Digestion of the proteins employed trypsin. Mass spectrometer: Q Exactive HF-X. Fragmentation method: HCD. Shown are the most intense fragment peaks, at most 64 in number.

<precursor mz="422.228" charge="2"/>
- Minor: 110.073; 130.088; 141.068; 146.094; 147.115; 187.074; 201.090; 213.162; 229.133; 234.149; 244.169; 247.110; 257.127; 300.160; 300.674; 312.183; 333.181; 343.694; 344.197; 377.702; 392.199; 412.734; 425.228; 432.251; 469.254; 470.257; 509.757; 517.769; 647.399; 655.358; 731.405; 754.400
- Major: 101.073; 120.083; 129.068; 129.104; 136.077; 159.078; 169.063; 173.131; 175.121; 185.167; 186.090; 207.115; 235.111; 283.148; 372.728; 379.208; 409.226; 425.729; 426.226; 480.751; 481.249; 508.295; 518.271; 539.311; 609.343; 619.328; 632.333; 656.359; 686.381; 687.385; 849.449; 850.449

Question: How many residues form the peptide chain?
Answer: 7 amino acid residues.

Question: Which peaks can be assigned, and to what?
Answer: 175.121 = y1 | 409.226 = y3 | 508.295 = y4 | 609.343 = y5 | 235.111 = b2 | 229.133 = y2-NH3 | 392.199 = y3-NH3 | 754.400 = y6-H2O | 377.702 = y6-H2O(2+) | 207.115 = a2 | 136.077 = Y immonium

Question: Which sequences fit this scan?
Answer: AYTVYAR (90%)

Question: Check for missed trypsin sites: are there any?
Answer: No site was missed.